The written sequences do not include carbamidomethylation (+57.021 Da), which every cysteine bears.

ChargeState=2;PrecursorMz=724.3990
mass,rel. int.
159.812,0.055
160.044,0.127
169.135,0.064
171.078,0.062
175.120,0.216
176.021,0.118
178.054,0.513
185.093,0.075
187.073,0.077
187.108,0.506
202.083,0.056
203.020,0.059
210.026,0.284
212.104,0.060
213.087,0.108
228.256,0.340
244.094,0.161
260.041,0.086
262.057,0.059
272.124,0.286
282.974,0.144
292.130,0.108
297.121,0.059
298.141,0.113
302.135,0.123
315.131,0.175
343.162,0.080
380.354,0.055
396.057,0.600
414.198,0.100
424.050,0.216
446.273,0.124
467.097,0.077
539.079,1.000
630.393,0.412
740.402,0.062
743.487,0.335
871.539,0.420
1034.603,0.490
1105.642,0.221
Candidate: VGDAAYQIALSIAR
Probability correct: 0.99
Mods: none; Calculated monoisotopic mass: 1446.7831 Da; Precursor mass error: +0.3 ppm; Matched intensity: 37%; Bonds covered: 8 of 13; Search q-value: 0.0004; Measured neutral mass: 1446.783 Da
Matched peaks: 175.120 y1, 244.094 int. GDA, 272.124 b3, 315.131 int. GDAA, 343.162 b4, 414.198 b5, 446.273 y4, 630.393 y6, 743.487 y7, 871.539 y8, 1034.603 y9, 1105.642 y10

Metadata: Source organism: Temnothorax nylanderi. Haemolymph in ammonium bicarbonate, reduced (DTT), alkylated (iodoacetamide), LysC/trypsin digested, C18 StageTip; nanoLC 50 cm C18, 90 min gradient, Orbitrap Exploris 480 Top20 DDA with HCD. Proteolysis: trypsin. The fragments were produced by HCD.